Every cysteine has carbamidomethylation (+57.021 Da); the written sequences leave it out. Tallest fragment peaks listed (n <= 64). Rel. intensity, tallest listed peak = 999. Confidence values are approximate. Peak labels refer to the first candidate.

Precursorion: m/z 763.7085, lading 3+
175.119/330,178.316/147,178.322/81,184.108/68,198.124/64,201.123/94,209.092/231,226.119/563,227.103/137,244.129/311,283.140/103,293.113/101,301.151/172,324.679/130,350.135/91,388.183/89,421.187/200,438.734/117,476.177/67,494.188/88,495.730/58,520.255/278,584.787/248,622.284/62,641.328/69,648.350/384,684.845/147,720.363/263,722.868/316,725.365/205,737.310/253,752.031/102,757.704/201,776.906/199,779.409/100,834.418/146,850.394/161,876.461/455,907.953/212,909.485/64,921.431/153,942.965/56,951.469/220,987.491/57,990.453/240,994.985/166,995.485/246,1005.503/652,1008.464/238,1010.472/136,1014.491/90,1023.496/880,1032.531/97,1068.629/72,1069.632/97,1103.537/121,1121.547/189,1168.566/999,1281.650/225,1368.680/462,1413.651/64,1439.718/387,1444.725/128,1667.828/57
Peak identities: {"1168.566": "y9", "1023.496": "y18++", "1005.503": "y8", "226.119": "b2-H2O", "1368.680": "y11", "876.461": "y7", "1439.718": "y12", "648.350": "y5", "175.119": "y1", "244.129": "b2", "520.255": "y4", "720.363": "y12++", "737.310": "b7", "584.787": "y9++", "995.485": "y17++ M+1", "990.453": "b10-H2O", "1008.464": "b10", "1281.650": "y10", "951.469": "y16++", "907.953": "y15++", "725.365": "y19+++", "757.704": "prec-H2O+++", "421.187": "y3", "776.906": "y13++", "1121.547": "b11", "301.151": "b3", "994.985": "y17++", "850.394": "b8", "921.431": "b9", "684.845": "y11++", "834.418": "y14++", "227.103": "b2-NH3", "324.679": "y5++", "1103.537": "b11-H2O", "438.734": "y7++", "283.140": "b3-H2O", "293.113": "int. YE", "201.123": "int. SI", "350.135": "int. SFD", "1014.491": "y18-H2O++", "388.183": "b4", "641.328": "y10++", "1413.651": "b13", "622.284": "b6", "495.730": "b10-H2O++", "1667.828": "y14", "987.491": "y8-H2O"}
Sequence: DKGSSFDIASIYELDKVMDR
Reliability: near certain, 99%
Mods: none; Backbone bonds with an ion: 17 of 19; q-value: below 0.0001; Neutral mass: 2288.104 Da

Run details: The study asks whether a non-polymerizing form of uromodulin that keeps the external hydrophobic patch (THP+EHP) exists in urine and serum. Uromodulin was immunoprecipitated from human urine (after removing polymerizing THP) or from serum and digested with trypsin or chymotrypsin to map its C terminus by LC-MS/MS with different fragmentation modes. Sample conditions: organism: Homo sapiens; method: Orbitrap Fusion Lumos, trypsin digest, EThcD. The protein sample was treated with trypsin for digestion. Ions fragmented via HCD.